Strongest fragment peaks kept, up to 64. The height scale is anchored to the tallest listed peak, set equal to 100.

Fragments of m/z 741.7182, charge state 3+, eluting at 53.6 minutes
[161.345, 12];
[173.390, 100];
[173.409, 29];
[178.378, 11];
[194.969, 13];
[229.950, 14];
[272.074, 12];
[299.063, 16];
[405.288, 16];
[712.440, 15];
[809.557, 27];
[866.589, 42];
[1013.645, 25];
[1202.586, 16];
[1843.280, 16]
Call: VDM[+15.9949]DAYQEEIFGPVLLVLR
Certainty: 0.60
Other possibilities: none in contention
Fragment annotation:
809.557  y7
405.288  y7^2
866.589  y8
1013.645  y9

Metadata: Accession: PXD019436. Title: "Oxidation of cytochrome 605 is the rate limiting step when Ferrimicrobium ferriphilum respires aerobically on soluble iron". Origin (species): Ferrimicrobium acidiphilum DSM 19497. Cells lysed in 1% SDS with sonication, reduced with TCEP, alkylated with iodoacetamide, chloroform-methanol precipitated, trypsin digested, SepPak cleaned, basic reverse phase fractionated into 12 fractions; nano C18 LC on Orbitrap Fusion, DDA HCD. Recorded for this sample: run type: fraction series; strain: DSM 19497; material: cells; fraction: basic reverse phase fraction 03. The peptides result from digestion with trypsin. Fragmentation: HCD; instrument: Orbitrap Fusion.